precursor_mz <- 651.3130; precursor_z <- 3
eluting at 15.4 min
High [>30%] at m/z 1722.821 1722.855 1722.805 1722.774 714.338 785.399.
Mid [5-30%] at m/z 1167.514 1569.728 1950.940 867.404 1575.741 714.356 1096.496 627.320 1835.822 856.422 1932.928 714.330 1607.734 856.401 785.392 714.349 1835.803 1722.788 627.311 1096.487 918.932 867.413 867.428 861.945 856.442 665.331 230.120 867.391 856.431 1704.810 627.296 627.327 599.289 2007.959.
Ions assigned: 627.31 is y5 | 714.34 is y6 | 785.39 is y7 | 856.42 is y8 | 918.93 is b16 2+ | 1096.50 is b9 | 1575.74 is y14 | 1704.81 is y15-H2O | 1722.81 is y15
Hits:
  TQFVRFDSDAASPREEP (90%)
Modified residues: none
Theoretical neutral mass: 1950.9072 Da
Explained intensity: 23%
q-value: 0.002
Source protein: HLA class I histocompatibility antigen, B alpha chain (HLA-B, P01889)
Position in protein: 55-71
Taxon: Homo sapiens
Measured neutral mass: 1950.917 Da

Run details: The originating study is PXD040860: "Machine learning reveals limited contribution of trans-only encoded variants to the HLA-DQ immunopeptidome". Taxonomy: Homo sapiens. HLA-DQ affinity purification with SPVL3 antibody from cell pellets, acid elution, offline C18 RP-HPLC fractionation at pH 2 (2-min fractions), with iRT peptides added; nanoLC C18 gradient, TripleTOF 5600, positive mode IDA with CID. Sample details: run type: fraction series; strain: IHW09023; material: HLA-homozygous B lymphoblastoid cells; medium: RPMI with 15% fetal bovine serum and sodium pyruvate; extract: HLA-DQ-bound peptides (SPVL3 antibody affinity eluate); fraction: RP-HPLC fraction 20. These peptides were analyzed without prior protease digestion. The instrument in this experiment was TripleTOF 5600.